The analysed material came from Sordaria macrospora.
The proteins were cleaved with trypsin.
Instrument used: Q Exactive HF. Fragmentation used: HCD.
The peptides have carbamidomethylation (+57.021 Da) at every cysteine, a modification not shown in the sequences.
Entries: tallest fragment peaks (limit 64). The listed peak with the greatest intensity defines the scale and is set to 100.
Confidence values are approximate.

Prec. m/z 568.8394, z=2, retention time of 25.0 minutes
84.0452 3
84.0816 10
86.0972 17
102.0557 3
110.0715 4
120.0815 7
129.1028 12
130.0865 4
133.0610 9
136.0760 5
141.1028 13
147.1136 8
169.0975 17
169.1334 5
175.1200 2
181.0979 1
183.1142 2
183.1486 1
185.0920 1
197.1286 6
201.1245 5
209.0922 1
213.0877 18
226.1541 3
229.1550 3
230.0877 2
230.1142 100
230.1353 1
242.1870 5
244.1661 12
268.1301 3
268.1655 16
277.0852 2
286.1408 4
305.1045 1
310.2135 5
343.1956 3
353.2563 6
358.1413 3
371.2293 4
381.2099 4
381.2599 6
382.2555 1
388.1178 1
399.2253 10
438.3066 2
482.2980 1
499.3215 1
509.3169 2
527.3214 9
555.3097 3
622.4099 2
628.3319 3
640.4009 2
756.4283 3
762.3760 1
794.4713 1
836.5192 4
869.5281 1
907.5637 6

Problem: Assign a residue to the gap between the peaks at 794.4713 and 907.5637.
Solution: The observed gap, 113.0924, agrees with the residue mass of leucine or isoleucine (L/I), 113.0841.

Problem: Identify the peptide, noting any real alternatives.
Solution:
  APVIKPSTLPN (confidence 0.99)

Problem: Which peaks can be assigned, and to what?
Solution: 84.0816 immonium K-NH3 | 86.0972 immonium L/I | 133.0610 y1+ | 141.1028 a2+ | 169.0975 b2+ | 169.1334 internal PV-CO | 185.0920 internal PS | 197.1286 internal PV | 213.0877 y2-NH3+ | 226.1541 internal KP | 230.1142 y2+ | 242.1870 internal IK | 268.1301 internal PST-H2O | 268.1655 b3+ | 286.1408 internal PST | 310.2135 internal PVI | 343.1956 y3+ | 399.2253 internal PSTL | 438.3066 internal PVIK | 628.3319 y6+ | 756.4283 y7+ | 794.4713 b8+ | 907.5637 b9+

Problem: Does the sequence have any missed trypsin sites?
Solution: Count: 0.